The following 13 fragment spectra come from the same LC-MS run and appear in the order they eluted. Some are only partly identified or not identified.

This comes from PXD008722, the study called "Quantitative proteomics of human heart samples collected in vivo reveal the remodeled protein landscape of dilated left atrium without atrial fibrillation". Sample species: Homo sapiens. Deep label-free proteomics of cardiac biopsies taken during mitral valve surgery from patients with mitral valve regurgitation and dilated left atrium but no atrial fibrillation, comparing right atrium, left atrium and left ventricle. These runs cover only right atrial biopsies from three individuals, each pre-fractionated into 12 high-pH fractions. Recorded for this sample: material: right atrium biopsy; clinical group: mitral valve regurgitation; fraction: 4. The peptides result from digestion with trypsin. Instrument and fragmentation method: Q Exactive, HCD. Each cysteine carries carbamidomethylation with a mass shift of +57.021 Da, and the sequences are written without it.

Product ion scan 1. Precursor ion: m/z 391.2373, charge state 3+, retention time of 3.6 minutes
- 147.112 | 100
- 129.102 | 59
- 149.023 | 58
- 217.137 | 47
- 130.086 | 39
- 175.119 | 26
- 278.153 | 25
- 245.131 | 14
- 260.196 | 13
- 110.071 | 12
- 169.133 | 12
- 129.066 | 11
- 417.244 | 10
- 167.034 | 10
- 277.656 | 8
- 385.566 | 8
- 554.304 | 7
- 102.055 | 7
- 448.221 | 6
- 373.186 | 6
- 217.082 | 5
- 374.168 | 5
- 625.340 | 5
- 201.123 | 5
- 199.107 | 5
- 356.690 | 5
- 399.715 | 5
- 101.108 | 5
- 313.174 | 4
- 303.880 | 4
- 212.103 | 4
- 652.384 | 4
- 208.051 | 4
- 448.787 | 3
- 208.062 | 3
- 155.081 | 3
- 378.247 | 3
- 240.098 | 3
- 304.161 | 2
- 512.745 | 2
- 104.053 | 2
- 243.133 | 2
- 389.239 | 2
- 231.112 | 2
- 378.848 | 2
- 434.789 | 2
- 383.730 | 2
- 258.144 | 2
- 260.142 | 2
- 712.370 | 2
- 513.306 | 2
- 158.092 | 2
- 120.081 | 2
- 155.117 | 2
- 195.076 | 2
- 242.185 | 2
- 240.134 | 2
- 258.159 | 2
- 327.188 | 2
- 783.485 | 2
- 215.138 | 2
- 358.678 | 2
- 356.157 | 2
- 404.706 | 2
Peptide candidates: no reliable match

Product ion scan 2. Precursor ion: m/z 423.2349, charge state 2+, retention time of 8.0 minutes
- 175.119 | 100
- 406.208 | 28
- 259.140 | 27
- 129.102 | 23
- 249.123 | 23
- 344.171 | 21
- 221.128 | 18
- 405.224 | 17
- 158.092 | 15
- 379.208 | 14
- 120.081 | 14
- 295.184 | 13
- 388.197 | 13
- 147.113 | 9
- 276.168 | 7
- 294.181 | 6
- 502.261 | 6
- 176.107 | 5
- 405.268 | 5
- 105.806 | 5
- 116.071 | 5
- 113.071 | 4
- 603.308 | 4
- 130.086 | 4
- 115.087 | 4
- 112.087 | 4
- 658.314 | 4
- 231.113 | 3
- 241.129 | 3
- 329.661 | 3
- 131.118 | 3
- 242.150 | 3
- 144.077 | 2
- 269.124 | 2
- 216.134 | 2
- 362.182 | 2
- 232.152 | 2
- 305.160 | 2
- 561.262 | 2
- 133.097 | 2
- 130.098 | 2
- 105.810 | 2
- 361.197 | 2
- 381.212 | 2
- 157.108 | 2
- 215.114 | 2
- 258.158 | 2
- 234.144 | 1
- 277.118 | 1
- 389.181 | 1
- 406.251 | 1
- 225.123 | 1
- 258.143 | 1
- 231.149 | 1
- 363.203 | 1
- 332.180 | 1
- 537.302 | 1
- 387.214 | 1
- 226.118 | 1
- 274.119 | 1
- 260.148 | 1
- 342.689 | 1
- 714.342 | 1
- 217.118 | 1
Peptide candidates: no reliable match

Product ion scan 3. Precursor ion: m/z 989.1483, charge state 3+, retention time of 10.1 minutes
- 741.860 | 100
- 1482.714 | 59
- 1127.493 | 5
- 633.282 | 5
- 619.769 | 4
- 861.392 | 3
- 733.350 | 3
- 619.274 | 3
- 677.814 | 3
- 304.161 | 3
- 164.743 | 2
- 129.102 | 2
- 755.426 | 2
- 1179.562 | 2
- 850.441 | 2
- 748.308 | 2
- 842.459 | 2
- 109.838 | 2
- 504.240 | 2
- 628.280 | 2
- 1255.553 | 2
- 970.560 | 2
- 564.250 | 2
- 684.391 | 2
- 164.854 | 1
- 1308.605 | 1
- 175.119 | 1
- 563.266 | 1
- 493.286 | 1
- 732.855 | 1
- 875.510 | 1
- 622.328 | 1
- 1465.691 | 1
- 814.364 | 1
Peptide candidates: no confident match

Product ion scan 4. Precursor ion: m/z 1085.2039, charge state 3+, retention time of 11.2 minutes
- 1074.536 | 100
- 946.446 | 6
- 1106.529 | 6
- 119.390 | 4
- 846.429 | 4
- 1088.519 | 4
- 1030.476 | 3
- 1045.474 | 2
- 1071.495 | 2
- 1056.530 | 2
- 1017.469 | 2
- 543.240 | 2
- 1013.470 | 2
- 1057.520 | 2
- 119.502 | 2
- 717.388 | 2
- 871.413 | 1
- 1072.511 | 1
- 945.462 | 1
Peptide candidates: unidentified

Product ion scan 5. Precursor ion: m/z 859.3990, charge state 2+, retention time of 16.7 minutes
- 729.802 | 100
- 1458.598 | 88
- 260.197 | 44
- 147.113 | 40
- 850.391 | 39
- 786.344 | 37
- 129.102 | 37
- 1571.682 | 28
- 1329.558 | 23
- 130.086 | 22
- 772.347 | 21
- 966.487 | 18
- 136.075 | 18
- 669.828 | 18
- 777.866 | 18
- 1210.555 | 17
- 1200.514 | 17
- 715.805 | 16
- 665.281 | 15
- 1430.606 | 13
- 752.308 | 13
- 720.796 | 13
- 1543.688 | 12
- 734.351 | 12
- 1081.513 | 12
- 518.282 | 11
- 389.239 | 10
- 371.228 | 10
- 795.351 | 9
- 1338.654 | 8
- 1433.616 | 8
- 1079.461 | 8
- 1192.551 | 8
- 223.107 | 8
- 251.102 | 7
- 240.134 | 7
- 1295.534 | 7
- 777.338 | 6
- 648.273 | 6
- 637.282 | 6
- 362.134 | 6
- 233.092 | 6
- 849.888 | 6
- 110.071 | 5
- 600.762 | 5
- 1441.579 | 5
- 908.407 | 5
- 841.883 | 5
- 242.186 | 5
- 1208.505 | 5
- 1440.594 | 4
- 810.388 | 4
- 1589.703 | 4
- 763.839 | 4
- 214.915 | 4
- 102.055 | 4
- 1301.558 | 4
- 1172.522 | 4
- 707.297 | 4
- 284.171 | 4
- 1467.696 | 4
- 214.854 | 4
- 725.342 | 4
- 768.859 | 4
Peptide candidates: unidentified

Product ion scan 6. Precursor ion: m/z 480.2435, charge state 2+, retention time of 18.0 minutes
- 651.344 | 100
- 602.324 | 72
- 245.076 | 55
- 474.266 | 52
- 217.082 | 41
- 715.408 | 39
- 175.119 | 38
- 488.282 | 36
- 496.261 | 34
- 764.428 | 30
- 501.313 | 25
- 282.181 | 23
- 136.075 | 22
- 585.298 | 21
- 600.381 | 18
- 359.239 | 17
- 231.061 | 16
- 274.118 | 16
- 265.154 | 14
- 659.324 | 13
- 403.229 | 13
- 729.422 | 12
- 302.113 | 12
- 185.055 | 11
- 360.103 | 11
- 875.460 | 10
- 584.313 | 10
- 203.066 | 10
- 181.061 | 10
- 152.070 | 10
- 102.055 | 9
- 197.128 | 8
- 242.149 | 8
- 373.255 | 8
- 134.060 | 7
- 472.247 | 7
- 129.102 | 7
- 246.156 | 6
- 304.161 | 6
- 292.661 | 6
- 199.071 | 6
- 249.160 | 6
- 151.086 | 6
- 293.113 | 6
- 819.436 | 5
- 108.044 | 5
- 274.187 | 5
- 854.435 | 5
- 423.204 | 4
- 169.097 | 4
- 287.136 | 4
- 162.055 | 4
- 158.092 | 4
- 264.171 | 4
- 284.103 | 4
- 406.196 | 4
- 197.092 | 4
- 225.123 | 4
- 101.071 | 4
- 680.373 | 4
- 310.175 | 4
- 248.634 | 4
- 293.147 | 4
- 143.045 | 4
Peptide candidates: {"DEIQAVER": "98%"}
Calculated mass: 958.4720 Da | Share of listed intensity explained: 39% | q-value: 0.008 | Protein match: Cytoplasmic aconitate hydratase (ACO1, P21399) | Protein's organism: Homo sapiens
Fragment annotation: 175.119 = y1; 304.161 = y2; 403.229 = y3; 474.266 = y4; 602.324 = y5; 715.408 = y6; 245.076 = b2; 158.092 = y1-NH3; 287.136 = y2-NH3; 584.313 = y5-H2O; 585.298 = y5-NH3; 292.661 = y5-H2O++; 217.082 = a2; 101.071 = imm(Q); 102.055 = imm(E)

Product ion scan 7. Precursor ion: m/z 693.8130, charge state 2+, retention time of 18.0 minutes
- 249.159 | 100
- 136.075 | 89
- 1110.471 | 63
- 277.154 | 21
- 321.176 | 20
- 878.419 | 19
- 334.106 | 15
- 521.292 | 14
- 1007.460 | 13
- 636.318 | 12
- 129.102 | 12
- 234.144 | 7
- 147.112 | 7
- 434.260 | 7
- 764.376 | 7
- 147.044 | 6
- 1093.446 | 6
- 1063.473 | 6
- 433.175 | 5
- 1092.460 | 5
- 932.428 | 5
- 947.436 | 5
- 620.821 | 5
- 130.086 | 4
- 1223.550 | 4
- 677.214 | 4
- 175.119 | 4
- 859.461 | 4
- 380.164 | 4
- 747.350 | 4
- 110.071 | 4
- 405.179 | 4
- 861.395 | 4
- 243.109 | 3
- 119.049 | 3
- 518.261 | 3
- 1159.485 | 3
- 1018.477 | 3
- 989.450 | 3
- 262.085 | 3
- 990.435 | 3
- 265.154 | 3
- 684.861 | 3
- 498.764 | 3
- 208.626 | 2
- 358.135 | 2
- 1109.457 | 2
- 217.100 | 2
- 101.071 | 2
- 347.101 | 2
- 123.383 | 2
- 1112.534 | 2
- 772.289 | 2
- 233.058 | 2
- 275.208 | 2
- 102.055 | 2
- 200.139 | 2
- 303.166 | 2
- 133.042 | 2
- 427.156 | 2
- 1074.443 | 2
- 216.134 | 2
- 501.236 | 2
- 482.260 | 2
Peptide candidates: no peptide assigned

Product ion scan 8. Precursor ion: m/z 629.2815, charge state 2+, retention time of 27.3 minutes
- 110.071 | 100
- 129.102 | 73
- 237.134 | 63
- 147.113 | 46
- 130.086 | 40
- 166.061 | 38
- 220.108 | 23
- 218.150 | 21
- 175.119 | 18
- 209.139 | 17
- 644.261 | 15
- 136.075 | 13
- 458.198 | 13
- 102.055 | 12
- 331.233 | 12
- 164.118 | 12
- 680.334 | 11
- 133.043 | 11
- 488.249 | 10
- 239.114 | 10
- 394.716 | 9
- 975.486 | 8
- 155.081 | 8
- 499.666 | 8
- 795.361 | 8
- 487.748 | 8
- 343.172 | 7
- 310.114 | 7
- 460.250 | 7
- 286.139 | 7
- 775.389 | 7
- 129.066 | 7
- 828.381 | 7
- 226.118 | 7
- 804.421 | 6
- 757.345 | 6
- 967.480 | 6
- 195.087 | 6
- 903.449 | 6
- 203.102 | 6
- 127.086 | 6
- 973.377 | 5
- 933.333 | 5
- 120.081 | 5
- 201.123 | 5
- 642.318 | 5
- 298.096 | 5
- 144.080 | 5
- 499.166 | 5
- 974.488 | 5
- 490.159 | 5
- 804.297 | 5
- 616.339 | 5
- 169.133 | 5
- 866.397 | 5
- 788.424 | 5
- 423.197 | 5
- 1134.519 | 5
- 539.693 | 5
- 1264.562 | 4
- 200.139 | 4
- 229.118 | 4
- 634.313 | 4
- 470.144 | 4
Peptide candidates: unassigned

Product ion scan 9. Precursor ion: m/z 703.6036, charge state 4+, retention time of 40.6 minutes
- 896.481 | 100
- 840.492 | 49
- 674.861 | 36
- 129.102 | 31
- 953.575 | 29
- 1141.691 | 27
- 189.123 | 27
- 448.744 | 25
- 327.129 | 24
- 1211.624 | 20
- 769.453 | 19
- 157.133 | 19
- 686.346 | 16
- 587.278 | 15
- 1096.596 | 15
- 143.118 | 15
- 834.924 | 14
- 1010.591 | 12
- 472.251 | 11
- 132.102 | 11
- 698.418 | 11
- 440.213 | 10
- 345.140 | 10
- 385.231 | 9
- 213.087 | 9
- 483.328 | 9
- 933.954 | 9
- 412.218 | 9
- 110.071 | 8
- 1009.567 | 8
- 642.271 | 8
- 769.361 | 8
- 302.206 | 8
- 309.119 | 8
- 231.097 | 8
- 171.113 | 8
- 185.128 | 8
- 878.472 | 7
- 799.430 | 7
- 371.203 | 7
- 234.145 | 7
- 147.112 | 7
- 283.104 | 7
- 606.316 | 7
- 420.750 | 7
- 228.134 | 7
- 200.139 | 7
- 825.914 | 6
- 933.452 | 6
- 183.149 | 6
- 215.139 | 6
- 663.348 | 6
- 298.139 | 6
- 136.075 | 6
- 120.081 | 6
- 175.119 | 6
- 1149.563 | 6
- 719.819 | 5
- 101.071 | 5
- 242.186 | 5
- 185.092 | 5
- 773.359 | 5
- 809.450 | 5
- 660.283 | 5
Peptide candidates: unidentified

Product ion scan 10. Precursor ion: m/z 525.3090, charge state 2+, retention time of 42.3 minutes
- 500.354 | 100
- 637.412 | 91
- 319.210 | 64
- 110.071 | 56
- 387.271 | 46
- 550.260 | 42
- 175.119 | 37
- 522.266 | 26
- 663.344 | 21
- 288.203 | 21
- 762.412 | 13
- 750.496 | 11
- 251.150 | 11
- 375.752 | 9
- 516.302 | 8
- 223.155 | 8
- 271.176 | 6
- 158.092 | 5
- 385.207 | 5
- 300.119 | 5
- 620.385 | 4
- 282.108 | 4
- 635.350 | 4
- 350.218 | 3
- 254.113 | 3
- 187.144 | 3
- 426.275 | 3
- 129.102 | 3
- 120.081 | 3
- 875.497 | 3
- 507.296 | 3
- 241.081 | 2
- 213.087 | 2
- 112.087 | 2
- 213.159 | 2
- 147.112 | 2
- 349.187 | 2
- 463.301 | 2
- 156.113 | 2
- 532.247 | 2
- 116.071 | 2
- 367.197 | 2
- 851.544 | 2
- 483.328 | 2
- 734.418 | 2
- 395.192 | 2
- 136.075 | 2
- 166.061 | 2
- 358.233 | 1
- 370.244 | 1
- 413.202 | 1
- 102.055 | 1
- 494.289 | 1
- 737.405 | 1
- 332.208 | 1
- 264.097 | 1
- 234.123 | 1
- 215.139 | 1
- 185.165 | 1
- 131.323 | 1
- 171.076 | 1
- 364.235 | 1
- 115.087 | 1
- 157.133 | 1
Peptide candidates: no peptide assigned

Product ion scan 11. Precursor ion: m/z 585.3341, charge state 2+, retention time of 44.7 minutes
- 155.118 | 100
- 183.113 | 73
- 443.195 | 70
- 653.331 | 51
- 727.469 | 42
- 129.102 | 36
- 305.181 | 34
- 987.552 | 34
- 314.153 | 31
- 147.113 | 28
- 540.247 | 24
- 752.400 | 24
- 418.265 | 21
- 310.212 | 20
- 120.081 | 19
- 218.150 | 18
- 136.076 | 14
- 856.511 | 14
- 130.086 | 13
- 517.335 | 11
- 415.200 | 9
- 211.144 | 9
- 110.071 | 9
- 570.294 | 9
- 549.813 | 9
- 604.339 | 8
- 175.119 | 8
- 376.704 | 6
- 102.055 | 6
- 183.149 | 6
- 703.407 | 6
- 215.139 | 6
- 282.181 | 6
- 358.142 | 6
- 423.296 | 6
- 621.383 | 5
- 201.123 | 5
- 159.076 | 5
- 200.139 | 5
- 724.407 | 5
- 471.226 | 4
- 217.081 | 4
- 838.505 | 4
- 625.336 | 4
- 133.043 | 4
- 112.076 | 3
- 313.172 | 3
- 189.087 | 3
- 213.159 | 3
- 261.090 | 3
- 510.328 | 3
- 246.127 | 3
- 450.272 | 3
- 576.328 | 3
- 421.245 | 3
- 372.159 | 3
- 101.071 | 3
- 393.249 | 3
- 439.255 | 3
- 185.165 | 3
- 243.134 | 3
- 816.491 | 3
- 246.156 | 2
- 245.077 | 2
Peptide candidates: none found

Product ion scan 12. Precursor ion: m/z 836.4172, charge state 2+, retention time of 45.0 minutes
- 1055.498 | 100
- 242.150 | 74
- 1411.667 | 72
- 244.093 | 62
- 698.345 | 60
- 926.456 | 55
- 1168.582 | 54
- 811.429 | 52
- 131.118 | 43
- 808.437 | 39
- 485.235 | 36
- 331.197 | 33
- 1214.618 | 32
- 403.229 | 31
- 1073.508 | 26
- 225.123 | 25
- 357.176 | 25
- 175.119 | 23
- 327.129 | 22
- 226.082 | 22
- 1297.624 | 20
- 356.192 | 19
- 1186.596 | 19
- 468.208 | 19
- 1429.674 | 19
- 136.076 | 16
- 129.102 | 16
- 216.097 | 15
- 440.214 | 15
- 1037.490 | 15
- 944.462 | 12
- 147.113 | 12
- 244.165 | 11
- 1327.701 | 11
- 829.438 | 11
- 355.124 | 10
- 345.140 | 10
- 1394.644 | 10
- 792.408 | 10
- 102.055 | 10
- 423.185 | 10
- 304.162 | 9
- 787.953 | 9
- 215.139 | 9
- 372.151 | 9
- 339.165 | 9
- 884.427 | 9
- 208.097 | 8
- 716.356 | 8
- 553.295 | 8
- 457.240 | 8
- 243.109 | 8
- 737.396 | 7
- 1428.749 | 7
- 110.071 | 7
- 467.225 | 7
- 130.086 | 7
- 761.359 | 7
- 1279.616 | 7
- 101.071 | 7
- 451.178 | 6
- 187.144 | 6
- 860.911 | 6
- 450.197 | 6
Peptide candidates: no reliable match

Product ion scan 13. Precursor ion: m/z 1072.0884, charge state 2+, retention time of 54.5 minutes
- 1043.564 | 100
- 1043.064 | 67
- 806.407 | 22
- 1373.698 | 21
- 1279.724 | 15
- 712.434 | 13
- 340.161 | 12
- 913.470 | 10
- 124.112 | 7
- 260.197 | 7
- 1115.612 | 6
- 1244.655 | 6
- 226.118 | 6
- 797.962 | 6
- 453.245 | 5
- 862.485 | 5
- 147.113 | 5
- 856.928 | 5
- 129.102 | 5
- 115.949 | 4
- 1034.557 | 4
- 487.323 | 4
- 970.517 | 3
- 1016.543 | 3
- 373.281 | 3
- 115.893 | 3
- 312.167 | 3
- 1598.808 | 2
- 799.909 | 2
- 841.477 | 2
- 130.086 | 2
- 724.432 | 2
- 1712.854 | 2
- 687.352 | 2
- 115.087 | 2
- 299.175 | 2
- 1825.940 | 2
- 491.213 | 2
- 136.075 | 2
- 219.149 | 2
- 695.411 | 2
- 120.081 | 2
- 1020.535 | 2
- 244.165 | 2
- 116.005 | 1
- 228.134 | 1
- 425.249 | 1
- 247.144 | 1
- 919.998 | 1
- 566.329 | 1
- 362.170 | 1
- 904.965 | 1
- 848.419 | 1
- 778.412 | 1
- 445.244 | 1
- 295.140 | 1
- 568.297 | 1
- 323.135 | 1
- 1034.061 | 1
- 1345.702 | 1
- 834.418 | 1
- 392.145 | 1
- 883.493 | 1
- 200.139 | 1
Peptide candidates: not identified